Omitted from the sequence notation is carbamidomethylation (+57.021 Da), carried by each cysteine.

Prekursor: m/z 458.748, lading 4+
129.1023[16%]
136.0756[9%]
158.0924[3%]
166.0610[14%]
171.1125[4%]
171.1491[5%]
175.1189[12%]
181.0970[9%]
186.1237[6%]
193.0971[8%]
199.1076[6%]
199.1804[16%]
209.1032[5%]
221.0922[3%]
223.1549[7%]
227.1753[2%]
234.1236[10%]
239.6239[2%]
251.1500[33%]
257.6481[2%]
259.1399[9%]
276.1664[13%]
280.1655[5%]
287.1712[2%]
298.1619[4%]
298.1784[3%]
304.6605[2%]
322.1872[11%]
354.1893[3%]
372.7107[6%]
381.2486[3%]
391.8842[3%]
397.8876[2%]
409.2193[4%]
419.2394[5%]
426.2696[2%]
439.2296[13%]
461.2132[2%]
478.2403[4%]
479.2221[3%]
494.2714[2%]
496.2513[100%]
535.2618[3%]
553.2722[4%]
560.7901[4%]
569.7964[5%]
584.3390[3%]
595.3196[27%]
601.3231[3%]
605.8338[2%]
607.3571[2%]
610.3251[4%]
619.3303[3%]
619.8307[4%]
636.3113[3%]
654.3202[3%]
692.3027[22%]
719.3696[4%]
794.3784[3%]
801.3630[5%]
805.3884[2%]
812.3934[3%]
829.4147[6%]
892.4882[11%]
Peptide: IHASSGTTGKPTVVGYTR (confidence 99%)
Chemical formula: C79H130N24O26
Theoretical neutral mass: 1830.9588 Da
Matched intensity: 72%
Bond coverage: 13 of 17
Observed mass: 1830.963 Da
Residues the ladder does not order: I1-H2, T8-G9, P11-T12, V14-G15
Peaks accounted for:
129.1023[16%] [?]
136.0756[9%] [Imm-Y]
158.0924[3%] [y_1-NH3]
166.0610[14%] [?]
171.1125[4%] [internal-PT-CO]
171.1491[5%] [?]
175.1189[12%] [y_1]
181.0970[9%] [internal-PT-H2O]
186.1237[6%] [internal-GK]
193.0971[8%] [internal-GY-CO]
199.1076[6%] [internal-PT]
199.1804[16%] [?]
209.1032[5%] [internal-HA]
221.0922[3%] [internal-GY]
223.1549[7%] [a_2]
227.1753[2%] [?]
234.1236[10%] [?]
239.6239[2%] [b_5-H2O++]
251.1500[33%] [b_2]
257.6481[2%] [?]
259.1399[9%] [y_2-NH3]
276.1664[13%] [y_2]
280.1655[5%] [internal-PTV-H2O]
287.1712[2%] [internal-TGK]
298.1619[4%] [y_5++]
298.1784[3%] [internal-PTV]
304.6605[2%] [?]
322.1872[11%] [b_3]
354.1893[3%] [?]
372.7107[6%] [?]
381.2486[3%] [?]
391.8842[3%] [?]
397.8876[2%] [?]
409.2193[4%] [b_4]
419.2394[5%] [?]
426.2696[2%] [internal-KPTV]
439.2296[13%] [y_3]
461.2132[2%] [?]
478.2403[4%] [b_5-H2O]
479.2221[3%] [y_4-NH3]
494.2714[2%] [?]
496.2513[100%] [b_5]
535.2618[3%] [b_6-H2O]
553.2722[4%] [b_6]
560.7901[4%] [b_12-H2O++]
569.7964[5%] [b_12++]
584.3390[3%] [?]
595.3196[27%] [y_5]
601.3231[3%] [?]
605.8338[2%] [?]
607.3571[2%] [?]
610.3251[4%] [b_13-H2O++]
619.3303[3%] [b_13++]
619.8307[4%] [b_13++ 13C]
636.3113[3%] [b_7-H2O]
654.3202[3%] [b_7]
692.3027[22%] [?]
719.3696[4%] [?]
794.3784[3%] [b_9-H2O]
801.3630[5%] [?]
805.3884[2%] [?]
812.3934[3%] [b_9]
829.4147[6%] [?]
892.4882[11%] [y_8]

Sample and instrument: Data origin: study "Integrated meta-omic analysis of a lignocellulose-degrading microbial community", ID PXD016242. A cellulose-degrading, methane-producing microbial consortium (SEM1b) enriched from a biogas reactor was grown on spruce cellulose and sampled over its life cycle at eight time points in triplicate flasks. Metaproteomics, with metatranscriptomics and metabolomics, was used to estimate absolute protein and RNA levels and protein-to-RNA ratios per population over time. Proteolysis was carried out with trypsin. Peptides were fragmented with HCD and the spectra were recorded on Q Exactive.